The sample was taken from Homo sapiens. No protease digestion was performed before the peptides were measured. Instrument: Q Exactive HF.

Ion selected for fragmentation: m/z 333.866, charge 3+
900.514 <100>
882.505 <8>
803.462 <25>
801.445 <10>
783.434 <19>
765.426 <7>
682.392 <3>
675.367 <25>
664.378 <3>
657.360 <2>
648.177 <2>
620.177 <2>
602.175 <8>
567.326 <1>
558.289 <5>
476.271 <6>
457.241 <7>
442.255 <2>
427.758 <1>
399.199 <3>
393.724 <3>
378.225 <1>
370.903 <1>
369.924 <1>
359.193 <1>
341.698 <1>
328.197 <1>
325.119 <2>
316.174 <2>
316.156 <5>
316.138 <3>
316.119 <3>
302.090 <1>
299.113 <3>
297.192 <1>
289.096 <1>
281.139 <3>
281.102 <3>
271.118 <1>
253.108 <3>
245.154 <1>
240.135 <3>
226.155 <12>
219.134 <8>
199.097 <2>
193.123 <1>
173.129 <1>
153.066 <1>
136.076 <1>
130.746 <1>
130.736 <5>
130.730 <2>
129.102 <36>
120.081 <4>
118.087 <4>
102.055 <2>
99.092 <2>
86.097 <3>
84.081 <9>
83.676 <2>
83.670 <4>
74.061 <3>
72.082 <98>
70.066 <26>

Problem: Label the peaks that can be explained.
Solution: 70.066 -> imm P, 72.082 -> imm V, 74.061 -> imm T, 84.081 -> imm K-NH3, 102.055 -> imm E, 118.087 -> y1, 219.134 -> y2, 226.155 -> int. PK, 297.192 -> int. PKA, 328.197 -> int. KAQ, 359.193 -> int. KET, 393.724 -> y7-NH3²⁺, 457.241 -> int. AQKE, 476.271 -> y4, 657.360 -> y6-H2O, 675.367 -> y6, 682.392 -> int. PKAQKE, 803.462 -> y7, 882.505 -> b8, 900.514 -> y8

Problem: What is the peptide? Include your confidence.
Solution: VPKAQKETV, 0.99

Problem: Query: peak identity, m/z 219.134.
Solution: Peak at m/z 219.134, assigned y2: the last 2 residues (TV), charge 1+.